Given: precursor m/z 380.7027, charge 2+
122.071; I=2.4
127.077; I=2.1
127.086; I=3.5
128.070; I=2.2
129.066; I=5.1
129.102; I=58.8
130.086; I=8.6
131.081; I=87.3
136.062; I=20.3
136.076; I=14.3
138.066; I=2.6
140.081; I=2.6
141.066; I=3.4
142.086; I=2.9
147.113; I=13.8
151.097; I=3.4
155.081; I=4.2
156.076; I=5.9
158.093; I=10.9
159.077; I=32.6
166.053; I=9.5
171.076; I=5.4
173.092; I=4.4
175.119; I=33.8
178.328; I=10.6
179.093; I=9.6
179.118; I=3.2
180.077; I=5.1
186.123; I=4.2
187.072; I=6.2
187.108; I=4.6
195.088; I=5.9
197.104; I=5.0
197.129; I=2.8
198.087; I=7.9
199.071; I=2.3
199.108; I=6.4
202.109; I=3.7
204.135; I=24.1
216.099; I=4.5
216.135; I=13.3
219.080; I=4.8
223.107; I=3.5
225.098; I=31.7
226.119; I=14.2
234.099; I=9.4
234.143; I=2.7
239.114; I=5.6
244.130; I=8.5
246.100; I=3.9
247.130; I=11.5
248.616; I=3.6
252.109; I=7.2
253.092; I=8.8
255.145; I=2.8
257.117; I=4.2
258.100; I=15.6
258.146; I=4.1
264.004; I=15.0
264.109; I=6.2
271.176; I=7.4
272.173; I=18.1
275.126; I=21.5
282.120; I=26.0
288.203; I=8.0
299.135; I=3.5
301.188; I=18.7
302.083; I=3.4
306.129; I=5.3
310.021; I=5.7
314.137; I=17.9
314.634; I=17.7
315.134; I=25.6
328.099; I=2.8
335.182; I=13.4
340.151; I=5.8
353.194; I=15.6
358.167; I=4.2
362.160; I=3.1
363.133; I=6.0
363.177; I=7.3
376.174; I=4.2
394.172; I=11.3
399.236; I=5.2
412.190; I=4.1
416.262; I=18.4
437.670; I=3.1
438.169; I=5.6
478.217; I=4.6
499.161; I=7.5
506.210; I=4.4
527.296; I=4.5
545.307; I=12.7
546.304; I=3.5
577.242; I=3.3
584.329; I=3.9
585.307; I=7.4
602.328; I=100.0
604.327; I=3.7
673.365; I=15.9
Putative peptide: SAGEQLR (confident)
Error: +4.4 ppm
Intensity explained: 33%
Backbone bonds with an ion: 6 of 6
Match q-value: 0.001
Neutral mass: 759.391 Da
Fragment ions: {"a2": 131.081, "b2-H2O": 141.066, "y1-NH3": 158.093, "b2": 159.077, "y1": 175.119, "b3-H2O": 198.087, "b3": 216.099, "y2-NH3": 271.176, "y2": 288.203, "y3-NH3": 399.236, "y3": 416.262, "y4-H2O": 527.296, "y4": 545.307, "y5": 602.328, "y6": 673.365}

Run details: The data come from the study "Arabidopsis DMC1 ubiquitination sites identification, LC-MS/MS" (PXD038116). Peptides were produced with trypsin as the protease. The instrument in this experiment was Orbitrap Fusion Lumos.